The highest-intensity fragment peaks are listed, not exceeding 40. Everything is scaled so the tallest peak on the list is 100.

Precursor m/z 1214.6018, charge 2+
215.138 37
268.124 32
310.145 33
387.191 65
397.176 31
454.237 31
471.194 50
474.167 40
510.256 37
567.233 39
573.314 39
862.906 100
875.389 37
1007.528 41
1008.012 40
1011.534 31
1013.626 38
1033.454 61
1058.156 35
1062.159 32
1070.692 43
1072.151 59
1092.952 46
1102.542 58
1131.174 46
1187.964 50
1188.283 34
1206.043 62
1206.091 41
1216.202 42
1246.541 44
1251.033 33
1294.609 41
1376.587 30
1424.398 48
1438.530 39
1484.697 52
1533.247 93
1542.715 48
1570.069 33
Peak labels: 573.31 y6, 1102.54 y10, 1007.53 y19++, 1011.53 b10, 1542.72 y15-NH3, 268.12 b3-H2O, 397.18 b4-H2O, 510.26 b5-H2O, 1206.09 precursor-NH3++, 387.19 internal-ASLD
Peptide: EGVELVELAASLDRDEEGVGQGR (0.60)
Observed mass: 2427.189 Da

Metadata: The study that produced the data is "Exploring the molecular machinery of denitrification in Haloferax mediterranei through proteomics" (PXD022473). Organism of origin: Haloferax mediterranei ATCC 33500. Sample conditions: strain: R-4 (ATCC 33500); material: membrane fraction (detergent micelles); genotype: wild type; treatment: anaerobic with 50 mM nitrate (denitrifying); time: 6 days anaerobic incubation; medium: 20% salt water with 0.5% yeast extract; extract: Triton X-100 solubilised membrane proteins; method: reversed-phase peptide LC, positive ESI QTOF, Auto MS/MS. Peptides were generated by digestion with trypsin. MS/MS fragmentation: CID.